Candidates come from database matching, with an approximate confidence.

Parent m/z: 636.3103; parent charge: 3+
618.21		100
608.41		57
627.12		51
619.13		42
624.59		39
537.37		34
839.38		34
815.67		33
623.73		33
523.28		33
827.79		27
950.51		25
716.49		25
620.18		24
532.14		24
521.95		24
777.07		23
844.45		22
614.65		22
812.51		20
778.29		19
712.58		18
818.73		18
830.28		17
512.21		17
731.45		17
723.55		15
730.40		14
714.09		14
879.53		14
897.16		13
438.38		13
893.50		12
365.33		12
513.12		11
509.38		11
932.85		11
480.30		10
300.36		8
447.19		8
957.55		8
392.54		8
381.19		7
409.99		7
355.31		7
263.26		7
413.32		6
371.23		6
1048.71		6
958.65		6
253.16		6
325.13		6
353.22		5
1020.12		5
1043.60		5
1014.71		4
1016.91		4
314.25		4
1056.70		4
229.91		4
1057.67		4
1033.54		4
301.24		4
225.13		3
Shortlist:
1. DNPAAYVLLGYNDTTNR(+10) (about even, 55%)
Peak labels: 839.38 (y15^2); 950.51 (y8); 532.14 (y9^2); 844.45 (b8); 731.45 (b7); 730.40 (y6); 893.50 (y7); 447.19 (y7^2); 957.55 (b9); 381.19 (b4-NH3); 958.65 (b9 M+1); 1014.71 (b10); 229.91 (b2)

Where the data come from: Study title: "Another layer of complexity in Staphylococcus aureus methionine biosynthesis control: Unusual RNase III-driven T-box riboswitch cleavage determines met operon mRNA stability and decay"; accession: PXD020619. Species: Staphylococcus aureus subsp. aureus str. Newman. Conditions of this sample: strain: Newman; material: cells; medium: chemically defined medium without methionine; treatment: methionine addition after methionine deprivation; dose: 10 mM methionine. The proteins were cleaved with trypsin. The fragment scans are low resolution (about ±0.5 m/z).